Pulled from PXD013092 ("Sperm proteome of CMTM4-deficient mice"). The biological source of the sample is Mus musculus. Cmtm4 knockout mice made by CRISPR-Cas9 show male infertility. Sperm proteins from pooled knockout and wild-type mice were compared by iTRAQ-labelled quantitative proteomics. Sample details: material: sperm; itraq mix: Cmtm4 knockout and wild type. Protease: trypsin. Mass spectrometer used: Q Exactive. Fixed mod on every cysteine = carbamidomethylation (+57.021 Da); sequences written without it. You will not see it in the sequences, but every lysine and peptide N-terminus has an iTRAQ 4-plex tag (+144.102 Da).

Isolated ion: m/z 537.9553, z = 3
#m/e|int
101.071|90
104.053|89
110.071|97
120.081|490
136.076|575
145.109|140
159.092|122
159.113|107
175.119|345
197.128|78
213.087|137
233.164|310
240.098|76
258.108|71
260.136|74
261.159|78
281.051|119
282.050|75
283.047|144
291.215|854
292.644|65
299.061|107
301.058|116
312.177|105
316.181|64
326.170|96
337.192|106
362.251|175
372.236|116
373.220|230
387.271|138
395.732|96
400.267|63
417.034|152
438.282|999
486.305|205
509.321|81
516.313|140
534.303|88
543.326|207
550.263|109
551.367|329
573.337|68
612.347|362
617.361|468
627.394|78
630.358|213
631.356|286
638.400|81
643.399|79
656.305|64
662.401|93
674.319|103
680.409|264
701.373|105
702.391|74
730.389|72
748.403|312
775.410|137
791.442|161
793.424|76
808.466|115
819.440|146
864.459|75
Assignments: 175.119 (y1 +R); 387.271 (y3 +LV); 516.313 (y4 +E); 617.361 (y5 +T); 748.403 (y6 +M); 819.440 (y7 +A); 260.136 (b1 +D); 373.220 (b2 +L); 486.305 (b3 +I); 543.326 (b4 +G); 630.358 (b5 +S); 793.424 (b6 +Y); 864.459 (b7 +A); 730.389 (y6-H2O); 612.347 (b5-H2O); 775.410 (b6-H2O); 104.053 (imm. M); 136.076 (imm. Y); 145.109 (intact tag)
Ranked matches:
* DLIGSYAMTELVR	firm
Modified residues: only the fixed ones
Formula: C68[13C]3H118N17[15N]O22S
Calculated monoisotopic mass: 1610.8460 Da
Precursor error: -1.2 ppm
Cleavages seen: 11 of 12
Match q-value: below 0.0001
From protein: Splicing regulator ARVCF (Arvcf, P98203)
Protein's organism: Mus musculus
Neutral mass: 1610.844 Da